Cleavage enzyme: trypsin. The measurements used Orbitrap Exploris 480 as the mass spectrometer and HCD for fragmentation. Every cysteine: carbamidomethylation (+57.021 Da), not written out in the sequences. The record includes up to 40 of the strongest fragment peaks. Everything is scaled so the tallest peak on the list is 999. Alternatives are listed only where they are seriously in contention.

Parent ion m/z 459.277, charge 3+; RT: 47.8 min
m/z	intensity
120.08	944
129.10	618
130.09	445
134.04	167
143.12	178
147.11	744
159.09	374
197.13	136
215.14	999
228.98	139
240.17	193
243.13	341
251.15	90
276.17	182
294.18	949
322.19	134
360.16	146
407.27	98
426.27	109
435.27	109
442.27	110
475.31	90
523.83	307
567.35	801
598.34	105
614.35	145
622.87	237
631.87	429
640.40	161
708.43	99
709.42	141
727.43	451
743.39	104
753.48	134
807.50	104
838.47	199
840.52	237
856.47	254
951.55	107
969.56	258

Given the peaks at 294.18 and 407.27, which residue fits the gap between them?
The gap comes to 113.09. The residue that fits is leucine or isoleucine (L/I), residue mass 113.08.

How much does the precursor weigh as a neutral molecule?
By the relation M = (m/z − 1.00728) × 3, M is 1374.809 Da.

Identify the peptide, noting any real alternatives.
LESPK[Methyl]VTSLIFK (confidence 90%)

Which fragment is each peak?
m/z 120.08: imm(F)
m/z 129.10: y1-H2O
m/z 130.09: y1-NH3
m/z 147.11: y1
m/z 215.14: a2
m/z 240.17: int(PK[Methyl])
m/z 243.13: b2
m/z 276.17: y2-H2O
m/z 294.18: y2
m/z 407.27: y3
m/z 426.27: int(SPK[Methyl]V)
m/z 475.31: y8(2+)
m/z 523.83: y9(2+)
m/z 567.35: y10(2+)
m/z 622.87: y11-H2O(2+)
m/z 631.87: y11(2+)
m/z 640.40: int(PK[Methyl]VTSL)
m/z 708.43: y6
m/z 807.50: y7
m/z 838.47: b8-H2O
m/z 856.47: b8
m/z 951.55: b9-H2O
m/z 969.56: b9

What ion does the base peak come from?
m/z 215.14 corresponds to a2, i.e. the first 2 residues (LE), charge 1+, minus CO.